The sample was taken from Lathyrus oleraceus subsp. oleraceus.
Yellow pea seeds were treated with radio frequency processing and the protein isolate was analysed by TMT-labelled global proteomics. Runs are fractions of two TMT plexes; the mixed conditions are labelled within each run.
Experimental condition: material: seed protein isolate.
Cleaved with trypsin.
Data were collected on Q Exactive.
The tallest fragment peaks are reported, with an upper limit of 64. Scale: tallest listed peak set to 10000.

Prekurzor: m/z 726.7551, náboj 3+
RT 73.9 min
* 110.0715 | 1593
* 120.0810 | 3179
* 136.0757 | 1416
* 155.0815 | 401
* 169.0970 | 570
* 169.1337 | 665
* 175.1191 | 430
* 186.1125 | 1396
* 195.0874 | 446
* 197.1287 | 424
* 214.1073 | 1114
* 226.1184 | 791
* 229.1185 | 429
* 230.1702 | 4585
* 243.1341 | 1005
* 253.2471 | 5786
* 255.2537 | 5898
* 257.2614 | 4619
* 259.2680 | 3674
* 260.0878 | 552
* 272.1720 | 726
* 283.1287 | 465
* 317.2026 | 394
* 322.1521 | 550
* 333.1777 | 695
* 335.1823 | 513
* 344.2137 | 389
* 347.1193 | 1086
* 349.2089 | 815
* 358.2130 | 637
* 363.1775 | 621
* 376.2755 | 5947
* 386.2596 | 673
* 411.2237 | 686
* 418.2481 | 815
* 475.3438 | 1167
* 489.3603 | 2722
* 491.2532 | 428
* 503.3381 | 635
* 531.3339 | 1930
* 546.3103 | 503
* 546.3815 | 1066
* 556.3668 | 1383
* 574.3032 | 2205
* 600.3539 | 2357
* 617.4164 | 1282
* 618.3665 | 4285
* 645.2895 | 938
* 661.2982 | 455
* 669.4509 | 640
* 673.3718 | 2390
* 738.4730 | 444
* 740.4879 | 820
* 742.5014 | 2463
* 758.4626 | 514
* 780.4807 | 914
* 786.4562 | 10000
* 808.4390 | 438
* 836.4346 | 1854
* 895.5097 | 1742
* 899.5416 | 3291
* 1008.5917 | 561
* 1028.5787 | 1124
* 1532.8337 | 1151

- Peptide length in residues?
  Its length is 16 residues.

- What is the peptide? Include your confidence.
    [TMT6plex]-STISPALEAAIDYQLK[TMT6plex], probability 0.99

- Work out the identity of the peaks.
  376.2755,y_1
489.3603,y_2
617.4164,y_3
780.4807,y_4
895.5097,y_5
1008.5917,y_6
317.2026,b_1
418.2481,b_2
531.3339,b_3
618.3665,b_4
786.4562,b_6
899.5416,b_7
1028.5787,b_8
600.3539,b_4-H2O
503.3381,a_3
758.4626,a_6
411.2237,int. PALE
136.0757,imm. Y
230.1702,cleaved tag

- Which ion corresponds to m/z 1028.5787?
  m/z 1028.5787 is identified as b_8, representing the first 8 residues (STISPALE), charge 1+.